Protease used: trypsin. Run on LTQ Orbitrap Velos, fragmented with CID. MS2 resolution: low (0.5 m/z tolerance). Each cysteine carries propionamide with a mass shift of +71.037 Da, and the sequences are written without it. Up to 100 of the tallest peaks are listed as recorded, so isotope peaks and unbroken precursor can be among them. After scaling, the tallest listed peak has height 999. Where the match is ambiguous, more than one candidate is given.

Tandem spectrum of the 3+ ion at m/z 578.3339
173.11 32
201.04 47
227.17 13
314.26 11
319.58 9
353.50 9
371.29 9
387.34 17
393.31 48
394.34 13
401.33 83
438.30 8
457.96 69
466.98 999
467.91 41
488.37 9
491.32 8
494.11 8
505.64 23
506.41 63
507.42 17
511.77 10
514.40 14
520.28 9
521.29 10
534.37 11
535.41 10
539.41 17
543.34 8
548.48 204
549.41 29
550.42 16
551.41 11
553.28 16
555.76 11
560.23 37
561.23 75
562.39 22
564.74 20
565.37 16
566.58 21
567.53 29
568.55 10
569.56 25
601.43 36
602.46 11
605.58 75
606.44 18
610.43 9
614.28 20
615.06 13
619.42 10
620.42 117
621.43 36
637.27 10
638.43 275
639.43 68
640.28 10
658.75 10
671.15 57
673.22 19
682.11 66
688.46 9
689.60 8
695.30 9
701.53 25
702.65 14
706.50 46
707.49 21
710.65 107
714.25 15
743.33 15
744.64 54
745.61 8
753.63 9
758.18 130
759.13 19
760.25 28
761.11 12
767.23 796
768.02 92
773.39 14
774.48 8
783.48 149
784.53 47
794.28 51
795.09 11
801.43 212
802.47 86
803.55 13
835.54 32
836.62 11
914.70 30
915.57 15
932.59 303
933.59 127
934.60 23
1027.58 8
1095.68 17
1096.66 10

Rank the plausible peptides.
TVLGPVAYPETVLFVK, probability 0.99

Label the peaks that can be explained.
- 466.98: y8 2+
- 767.23: y14 2+
- 932.59: y8
- 638.43: b7
- 801.43: b8
- 548.48: y9 2+
- 783.48: b8-H2O
- 758.18: y14-H2O 2+
- 933.59: y8 isotope
- 620.42: b7-H2O
- 710.65: y13 2+
- 802.47: b8 isotope
- 401.33: b8 2+
- 457.96: y8-H2O 2+
- 639.43: b7 isotope
- 682.11: y12 2+
- 506.41: y4
- 671.15: b13 2+
- 744.64: b14 2+
- 393.31: y3
- 784.53: b8-H2O isotope
- 201.04: b2
- 706.50: y6
- 621.43: b7-H2O isotope
- 173.11: a2
- 835.54: y7
- 567.53: b6
- 701.53: y13-H2O 2+
- 707.49: y6 isotope
- 507.42: y4 isotope
- 394.34: y3 isotope
- 836.62: y7 isotope
- 568.55: b6 isotope

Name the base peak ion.
The annotation at m/z 466.98 is y8 2+, which stands for the last 8 residues (PETVLFVK), charge 2+.

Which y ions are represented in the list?
y3, y4, y6, y7, y8, y9, y12, y13 and y14.